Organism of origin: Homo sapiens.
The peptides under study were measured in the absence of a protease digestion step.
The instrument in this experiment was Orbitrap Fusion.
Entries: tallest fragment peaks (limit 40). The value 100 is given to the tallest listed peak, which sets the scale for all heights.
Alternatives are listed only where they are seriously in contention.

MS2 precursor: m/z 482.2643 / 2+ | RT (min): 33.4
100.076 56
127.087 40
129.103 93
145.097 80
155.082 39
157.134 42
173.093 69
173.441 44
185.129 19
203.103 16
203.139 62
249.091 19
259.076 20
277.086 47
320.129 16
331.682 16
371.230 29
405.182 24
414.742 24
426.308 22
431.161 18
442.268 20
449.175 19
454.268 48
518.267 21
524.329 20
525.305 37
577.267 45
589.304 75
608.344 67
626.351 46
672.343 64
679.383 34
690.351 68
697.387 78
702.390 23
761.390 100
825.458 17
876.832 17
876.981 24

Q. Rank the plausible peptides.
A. ATM[Oxidation]EKLALA
Reliability: 0.99

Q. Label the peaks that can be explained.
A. 761.390 [b7], 145.097 [a2], 697.387 [b7-64], 173.093 [b2], 690.351 [b6], 672.343 [b6-18], 203.139 [y2], 626.351 [b6-64], 577.267 [b5], 155.082 [b2-18], 371.230 [internal EKL], 405.182 [internal M[Oxidation]EK], 426.308 [internal KLAL], 518.267 [internal M[Oxidation]EKL], 442.268 [internal EKLA], 185.129 [y2-18], 449.175 [b4], 431.161 [b4-18], 320.129 [b3]

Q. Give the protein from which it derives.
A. Pleckstrin homology domain-containing family M member 2 (PLEKHM2, Q8IWE5), residues 718 to 726.

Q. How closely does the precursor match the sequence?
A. Compared with the calculated m/z (482.2626), the error amounts to +3.5 ppm.